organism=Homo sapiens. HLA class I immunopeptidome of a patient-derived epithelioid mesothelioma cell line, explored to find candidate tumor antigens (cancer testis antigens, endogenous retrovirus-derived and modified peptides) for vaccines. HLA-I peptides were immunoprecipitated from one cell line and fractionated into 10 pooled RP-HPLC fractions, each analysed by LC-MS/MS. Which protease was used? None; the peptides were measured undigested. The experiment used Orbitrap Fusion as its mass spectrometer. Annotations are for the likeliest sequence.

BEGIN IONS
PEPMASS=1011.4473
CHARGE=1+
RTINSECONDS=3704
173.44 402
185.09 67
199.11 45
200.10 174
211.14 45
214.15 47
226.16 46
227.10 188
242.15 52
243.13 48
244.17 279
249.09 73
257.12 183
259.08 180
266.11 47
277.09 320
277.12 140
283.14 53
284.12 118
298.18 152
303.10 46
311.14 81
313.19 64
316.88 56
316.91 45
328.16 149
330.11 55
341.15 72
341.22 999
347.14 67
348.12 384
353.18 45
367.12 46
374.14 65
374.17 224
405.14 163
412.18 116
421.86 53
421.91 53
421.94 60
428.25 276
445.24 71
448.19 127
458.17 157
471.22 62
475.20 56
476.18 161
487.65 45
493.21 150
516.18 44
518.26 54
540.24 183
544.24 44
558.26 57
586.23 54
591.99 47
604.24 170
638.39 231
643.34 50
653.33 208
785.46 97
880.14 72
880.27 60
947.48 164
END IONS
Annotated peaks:
277.09  b2
348.12  b3
405.14  b4
476.18  b5
604.24  b6
277.12  y2-H2O
518.26  y4-H2O
284.12  b3-CH4SO
341.15  b4-CH4SO
412.18  b5-CH4SO
458.17  b5-H2O
540.24  b6-CH4SO
586.23  b6-H2O
653.33  b7-CH4SO
249.09  a2
448.19  a5
Sequence: M[Oxidation]EAGAQIEF, secure
Precursor mass error: +2.1 ppm | Bonds covered: 5 of 8 | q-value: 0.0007 | Protein: Ankyrin repeat domain-containing protein 1 (ANKRD1, Q15327) | Position in protein: 173-181 | Species: Homo sapiens | Residues the ladder does not order: M1-E2, I7-F9